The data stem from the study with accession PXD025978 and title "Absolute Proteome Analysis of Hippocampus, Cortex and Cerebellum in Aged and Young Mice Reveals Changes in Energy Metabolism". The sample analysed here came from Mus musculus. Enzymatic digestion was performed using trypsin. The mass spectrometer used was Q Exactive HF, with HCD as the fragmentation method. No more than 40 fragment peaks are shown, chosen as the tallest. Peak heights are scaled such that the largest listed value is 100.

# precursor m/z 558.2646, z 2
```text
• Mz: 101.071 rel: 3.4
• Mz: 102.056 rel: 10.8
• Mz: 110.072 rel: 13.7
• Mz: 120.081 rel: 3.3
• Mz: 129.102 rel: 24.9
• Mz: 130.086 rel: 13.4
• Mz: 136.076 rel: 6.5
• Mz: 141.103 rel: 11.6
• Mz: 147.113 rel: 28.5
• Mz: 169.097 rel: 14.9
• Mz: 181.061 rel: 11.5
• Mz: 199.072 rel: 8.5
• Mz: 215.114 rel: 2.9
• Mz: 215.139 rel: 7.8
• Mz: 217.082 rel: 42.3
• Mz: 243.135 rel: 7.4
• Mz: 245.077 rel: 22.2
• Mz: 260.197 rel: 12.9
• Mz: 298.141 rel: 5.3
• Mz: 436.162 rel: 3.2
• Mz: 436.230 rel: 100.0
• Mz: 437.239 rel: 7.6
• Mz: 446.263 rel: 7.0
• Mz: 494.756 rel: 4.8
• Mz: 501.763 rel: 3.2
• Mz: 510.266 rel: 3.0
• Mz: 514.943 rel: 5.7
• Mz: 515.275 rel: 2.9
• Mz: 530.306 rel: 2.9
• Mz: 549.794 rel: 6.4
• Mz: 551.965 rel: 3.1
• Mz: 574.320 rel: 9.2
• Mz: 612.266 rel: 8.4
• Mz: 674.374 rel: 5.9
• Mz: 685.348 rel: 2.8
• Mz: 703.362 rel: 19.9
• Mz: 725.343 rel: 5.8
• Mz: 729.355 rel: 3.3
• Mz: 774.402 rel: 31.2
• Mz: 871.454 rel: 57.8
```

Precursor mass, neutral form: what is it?
Applying (m/z − 1.00728) × 2 yields 1114.515 Da.

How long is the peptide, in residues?
10 residues in total.

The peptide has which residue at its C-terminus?
Lysine, i.e. K.

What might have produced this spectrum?
#1 DEPAEQGELK	99%

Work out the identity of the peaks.
101.071 immonium Q
102.056 immonium E
129.102 y1-H2O
130.086 y1-NH3
141.103 internal PA-CO
147.113 y1
169.097 internal PA
215.139 internal EL-CO
217.082 a2
243.135 internal EL
245.077 b2
260.197 y2
298.141 internal EPA
436.230 y8(2+)
446.263 y4
574.320 y5
612.266 internal PAEQGE
685.348 y6-H2O
703.362 y6
774.402 y7
871.454 y8

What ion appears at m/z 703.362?
m/z: 703.362 | Ion: y6 | Description: the last 6 residues (EQGELK), charge 1+

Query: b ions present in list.
b2.

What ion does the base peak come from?
The m/z 436.230 peak is y8(2+), meaning the last 8 residues (PAEQGELK), charge 2+.